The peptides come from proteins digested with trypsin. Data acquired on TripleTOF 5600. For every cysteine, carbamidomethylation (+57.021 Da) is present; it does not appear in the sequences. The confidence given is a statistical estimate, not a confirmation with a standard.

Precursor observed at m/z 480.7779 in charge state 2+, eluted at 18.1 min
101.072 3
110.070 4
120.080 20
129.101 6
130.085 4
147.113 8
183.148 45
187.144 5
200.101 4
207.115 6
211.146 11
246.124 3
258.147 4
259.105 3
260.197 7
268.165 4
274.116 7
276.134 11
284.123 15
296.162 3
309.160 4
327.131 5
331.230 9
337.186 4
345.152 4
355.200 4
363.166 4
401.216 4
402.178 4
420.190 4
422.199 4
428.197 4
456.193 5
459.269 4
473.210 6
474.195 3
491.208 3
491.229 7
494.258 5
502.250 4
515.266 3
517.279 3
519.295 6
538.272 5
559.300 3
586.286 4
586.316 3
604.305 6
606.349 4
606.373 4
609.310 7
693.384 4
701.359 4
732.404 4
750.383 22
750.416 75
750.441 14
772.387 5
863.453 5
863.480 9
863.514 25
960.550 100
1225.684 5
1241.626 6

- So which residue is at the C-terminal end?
  Residue: lysine (K).

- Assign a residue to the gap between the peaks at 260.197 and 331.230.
  The distance between the peaks is 71.033, which fits the residue mass of alanine (A), 71.037.

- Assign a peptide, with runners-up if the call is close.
  PIGSFQALK - secure

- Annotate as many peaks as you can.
  147.113  y1
260.197  y2
331.230  y3
606.373  y5
693.384  y6
750.416  y7
863.514  y8
211.146  b2
268.165  b3
355.200  b4
502.250  b5
701.359  b7
129.101  y1-H2O
130.085  y1-NH3
732.404  y7-H2O
337.186  b4-H2O
183.148  a2
960.550  precursor
258.147  internal-IGS
345.152  internal-SFQ-H2O
363.166  internal-SFQ
420.190  internal-GSFQ
101.072  imm Q
120.080  imm F

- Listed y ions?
  y1, y2, y3, y5, y6, y7 and y8.